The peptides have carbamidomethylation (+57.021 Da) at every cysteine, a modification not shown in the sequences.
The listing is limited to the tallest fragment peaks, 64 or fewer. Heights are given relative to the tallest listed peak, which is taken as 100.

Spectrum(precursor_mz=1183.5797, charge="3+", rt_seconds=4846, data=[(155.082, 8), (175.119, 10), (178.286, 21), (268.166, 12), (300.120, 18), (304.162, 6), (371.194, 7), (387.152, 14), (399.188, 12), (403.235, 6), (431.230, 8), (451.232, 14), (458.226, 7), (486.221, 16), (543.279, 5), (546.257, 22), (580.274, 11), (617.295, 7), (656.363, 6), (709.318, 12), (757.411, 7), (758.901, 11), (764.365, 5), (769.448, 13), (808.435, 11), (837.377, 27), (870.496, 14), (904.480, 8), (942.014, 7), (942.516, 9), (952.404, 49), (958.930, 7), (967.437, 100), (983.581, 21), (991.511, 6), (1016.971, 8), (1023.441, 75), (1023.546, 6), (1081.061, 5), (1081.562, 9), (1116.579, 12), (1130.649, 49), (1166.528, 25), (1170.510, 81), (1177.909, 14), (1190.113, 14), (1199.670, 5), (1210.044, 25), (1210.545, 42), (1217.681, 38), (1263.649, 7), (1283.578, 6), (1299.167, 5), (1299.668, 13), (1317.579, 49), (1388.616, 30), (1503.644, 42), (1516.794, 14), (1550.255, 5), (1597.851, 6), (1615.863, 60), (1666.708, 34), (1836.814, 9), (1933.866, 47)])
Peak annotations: 175.119 y1+ +R, 304.162 y2+ +E, 451.232 y3+ +F, 580.274 y4+ +E, 709.318 y5+ +E, 837.377 y6+ +Q, 952.404 y7+ +D, 1023.441 y8+ +A, 1170.510 y9+ +F, 1317.579 y10+ +F, 1388.616 y11+ +A, 1503.644 y12+ +D, 1666.708 y13+ +Y, 1836.814 y15+ +GL, 1933.866 y16+ +P, 967.437 y16++, 1016.971 y17++ +V, 1166.528 y20++ +PSD, 1210.044 y21++ +S, 1283.578 y22++ +F, 656.363 b6+, 769.448 b7+ +I, 870.496 b8+ +T, 983.581 b9+ +L, 1130.649 b10+ +F, 1217.681 b11+ +S, 1516.794 b14+ +PSD, 758.901 b14++, 1615.863 b15+ +V, 808.435 b15++, 942.014 b18++ +PGL, 1023.546 b19++ +Y, 1081.061 b20++ +D, 1116.579 b21++ +A, 1190.113 b22++ +F, 1263.649 b23++ +F, 1299.167 b24++ +A, 958.930 y16-NH3++, 1199.670 b11-H2O+, 1597.851 b15-H2O+, 1177.909 prec-NH3+++, 155.082 internal-PG, 268.166 internal-PGL, 300.120 internal-PSD, 387.152 internal-QEE, 399.188 internal-PSDV, 431.230 internal-PGLY, 546.257 internal-PGLYD, 617.295 internal-PGLYDA, 942.516 b18++ isotope, 1081.562 b20++ isotope, 1210.545 y21++ isotope, 1299.668 b24++ isotope
Hits:
- LLKGEDITLFSPSDVPGLYDAFFADQEEFER | high
Modifications: none | Calculated monoisotopic mass: 3547.7035 Da | Error: +3.9 ppm | Intensity explained: 93% | Backbone bonds with an ion: 22 of 30 | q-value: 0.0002 | Taxon: Escherichia coli | Neutral mass: 3547.717 Da | Order not fixed by the main ion series: L1-D6, P12-D14, G17-L18

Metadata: Source species: Escherichia coli. Sample conditions: fraction: peptide SEC fraction 6. Digested with trypsin. Setup: Orbitrap Fusion Lumos, HCD.